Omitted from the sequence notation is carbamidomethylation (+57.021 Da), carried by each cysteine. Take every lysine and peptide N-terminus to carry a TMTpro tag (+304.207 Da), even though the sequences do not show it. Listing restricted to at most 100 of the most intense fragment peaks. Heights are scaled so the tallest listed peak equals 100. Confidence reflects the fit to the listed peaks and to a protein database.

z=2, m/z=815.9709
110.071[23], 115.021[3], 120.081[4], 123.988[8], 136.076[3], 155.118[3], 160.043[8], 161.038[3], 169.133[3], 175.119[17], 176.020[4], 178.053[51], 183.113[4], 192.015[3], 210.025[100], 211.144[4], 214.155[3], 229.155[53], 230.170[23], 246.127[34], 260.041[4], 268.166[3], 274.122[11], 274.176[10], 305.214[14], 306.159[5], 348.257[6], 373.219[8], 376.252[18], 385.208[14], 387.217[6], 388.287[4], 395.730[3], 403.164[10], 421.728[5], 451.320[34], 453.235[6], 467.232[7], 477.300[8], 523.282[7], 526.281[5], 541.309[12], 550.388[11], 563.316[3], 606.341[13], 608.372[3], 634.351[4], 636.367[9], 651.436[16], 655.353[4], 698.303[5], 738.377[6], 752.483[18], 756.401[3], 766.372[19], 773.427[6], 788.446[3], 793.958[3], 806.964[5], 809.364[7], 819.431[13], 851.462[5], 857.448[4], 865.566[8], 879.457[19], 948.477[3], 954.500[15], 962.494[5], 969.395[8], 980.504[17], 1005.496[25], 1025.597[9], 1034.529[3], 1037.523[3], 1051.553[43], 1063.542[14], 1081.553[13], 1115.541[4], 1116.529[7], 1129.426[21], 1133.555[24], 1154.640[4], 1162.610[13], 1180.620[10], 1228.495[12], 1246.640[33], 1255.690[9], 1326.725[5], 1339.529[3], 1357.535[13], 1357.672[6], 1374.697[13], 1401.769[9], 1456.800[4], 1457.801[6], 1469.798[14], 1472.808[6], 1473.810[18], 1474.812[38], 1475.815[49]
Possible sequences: {"ATECLTTVK": "99%"}
Chemical formula: C58[13C]14H125N13[15N]4O22S | Explained intensity: 25%
Peaks accounted for: y1 +K 451.320 | y2 +V 550.388 | y3 +T 651.436 | y4 +T 752.483 | y5 +L 865.566 | y6 +C 1025.597 | y7 +E 1154.640 | y8 +T 1255.690 | b1 +A 376.252 | b2 +T 477.300 | b3 +E 606.341 | b4 +C 766.372 | b5 +L 879.457 | b6 +T 980.504 | b7 +T 1081.553 | b8 +V 1180.620 | b6-H2O 962.494 | b7-H2O 1063.542 | b8-H2O 1162.610 | a1 348.257 | a4 738.377 | a5 851.462 | precursor-H2O 2+ 806.964 | int ECL 403.164 | cleaved tag 305.214

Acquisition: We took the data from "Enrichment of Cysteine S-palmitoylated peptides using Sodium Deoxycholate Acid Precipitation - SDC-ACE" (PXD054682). Organisms in this study: Acyrthosiphon pisum and Mus musculus. The sample: material: tissue membrane protein fraction (pooled TMT mix of six tissues); tmt channels: kidney, heart, brain, liver, brown adipose tissue, white adipose tissue (2 replicates each), tissue mixture; extract: SDC-ACE enriched de-palmitoylated peptides; method: TMTpro labelling, high pH RP fractionation, Orbitrap Exploris 480, HCD; fraction: high pH fraction 05. Digestion protease: trypsin. These are HCD spectra.